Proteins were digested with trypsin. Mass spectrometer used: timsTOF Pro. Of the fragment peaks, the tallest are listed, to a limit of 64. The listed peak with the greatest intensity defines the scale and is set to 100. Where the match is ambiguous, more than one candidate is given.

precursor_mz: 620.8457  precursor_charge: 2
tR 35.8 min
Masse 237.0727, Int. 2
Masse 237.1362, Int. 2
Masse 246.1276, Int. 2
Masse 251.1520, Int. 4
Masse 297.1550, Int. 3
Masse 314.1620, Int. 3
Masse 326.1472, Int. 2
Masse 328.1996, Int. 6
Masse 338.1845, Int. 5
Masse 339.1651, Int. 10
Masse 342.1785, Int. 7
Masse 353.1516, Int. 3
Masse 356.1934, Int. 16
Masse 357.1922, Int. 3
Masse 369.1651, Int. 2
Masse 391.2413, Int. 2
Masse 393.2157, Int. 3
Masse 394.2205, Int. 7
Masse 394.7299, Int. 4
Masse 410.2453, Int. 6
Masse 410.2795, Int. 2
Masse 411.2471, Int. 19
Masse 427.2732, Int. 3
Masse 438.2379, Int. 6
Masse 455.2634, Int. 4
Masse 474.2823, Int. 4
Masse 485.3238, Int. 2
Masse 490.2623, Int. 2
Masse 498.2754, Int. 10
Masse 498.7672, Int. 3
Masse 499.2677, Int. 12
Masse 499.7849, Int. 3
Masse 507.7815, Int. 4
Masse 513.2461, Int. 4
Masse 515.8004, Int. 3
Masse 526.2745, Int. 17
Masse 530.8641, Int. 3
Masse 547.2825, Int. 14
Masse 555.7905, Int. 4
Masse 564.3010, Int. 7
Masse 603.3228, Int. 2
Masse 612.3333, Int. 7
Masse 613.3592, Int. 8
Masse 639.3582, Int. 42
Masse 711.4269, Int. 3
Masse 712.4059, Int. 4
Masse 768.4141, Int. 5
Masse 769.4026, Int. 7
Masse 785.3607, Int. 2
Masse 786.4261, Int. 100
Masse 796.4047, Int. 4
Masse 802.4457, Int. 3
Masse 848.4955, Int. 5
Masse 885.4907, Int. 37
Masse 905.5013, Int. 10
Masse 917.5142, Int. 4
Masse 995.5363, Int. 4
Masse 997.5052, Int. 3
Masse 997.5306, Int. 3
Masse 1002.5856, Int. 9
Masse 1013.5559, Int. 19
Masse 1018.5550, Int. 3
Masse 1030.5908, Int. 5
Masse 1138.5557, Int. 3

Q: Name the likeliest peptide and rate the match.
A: LNQVFLDHVR
Probability correct: 99%

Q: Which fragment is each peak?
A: 237.14: HV internal | 328.20: a3 | 338.18: b3-H2O | 339.17: b3-NH3 | 342.18: NQV internal | 356.19: b3 | 394.22: y3-NH3 | 411.25: y3 | 438.24: b4-NH3 | 455.26: b4 | 498.28: y8-H2O^2 | 498.77: y8-NH3^2 | 513.25: FLDH internal | 526.27: y4 | 555.79: y9-NH3^2 | 564.30: y9^2 | 612.33: precursor-NH3^2 | 639.36: y5 | 768.41: y6-H2O | 769.40: y6-NH3 | 786.43: y6 | 885.49: y7 | 995.54: y8-H2O | 1013.56: y8

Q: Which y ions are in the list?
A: y3, y4, y5, y6, y7, y8 and y9.

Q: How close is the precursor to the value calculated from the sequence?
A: The mass error is +3.6 ppm, as the calculated m/z is 620.8435.

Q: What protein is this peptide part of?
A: N-acetyltransferase domain-containing protein (EDS130_LOCUS40658, A0A815R0D0, Adineta ricciae), residues 158 to 167; it is shared, with other genes numbering 1.